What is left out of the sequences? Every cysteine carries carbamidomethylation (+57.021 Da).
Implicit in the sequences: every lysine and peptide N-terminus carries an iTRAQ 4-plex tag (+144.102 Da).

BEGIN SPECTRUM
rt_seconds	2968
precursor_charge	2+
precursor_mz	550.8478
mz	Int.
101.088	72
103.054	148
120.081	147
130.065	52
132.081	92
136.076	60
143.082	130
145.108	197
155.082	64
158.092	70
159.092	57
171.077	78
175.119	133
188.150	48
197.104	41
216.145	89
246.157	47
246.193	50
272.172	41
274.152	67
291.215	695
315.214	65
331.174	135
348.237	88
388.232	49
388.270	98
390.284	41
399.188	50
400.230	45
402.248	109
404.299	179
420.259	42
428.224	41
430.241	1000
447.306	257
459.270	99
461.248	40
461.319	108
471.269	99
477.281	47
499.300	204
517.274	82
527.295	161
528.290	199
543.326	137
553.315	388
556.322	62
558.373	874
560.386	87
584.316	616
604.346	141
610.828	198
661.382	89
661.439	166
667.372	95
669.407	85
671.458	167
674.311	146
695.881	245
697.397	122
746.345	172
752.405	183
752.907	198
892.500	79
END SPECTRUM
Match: AVDIPGLK (secure)
Precursor mass error: -3.1 ppm
Share of listed intensity explained: 39%
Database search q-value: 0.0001
Organism: Homo sapiens
Fragment matches: 291.215 -> y1 | 404.299 -> y2 | 461.319 -> y3 | 558.373 -> y4 | 671.458 -> y5 | 216.145 -> b1 | 315.214 -> b2 | 430.241 -> b3 | 543.326 -> b4 | 697.397 -> b6 | 188.150 -> a1 | 402.248 -> a3 | 669.407 -> a6 | 145.108 -> tag ion

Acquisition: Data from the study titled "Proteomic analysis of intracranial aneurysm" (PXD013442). The origin of the sample is Homo sapiens. The proteins were cleaved with trypsin. Instrument used: LTQ Orbitrap. Fragmentation used: HCD.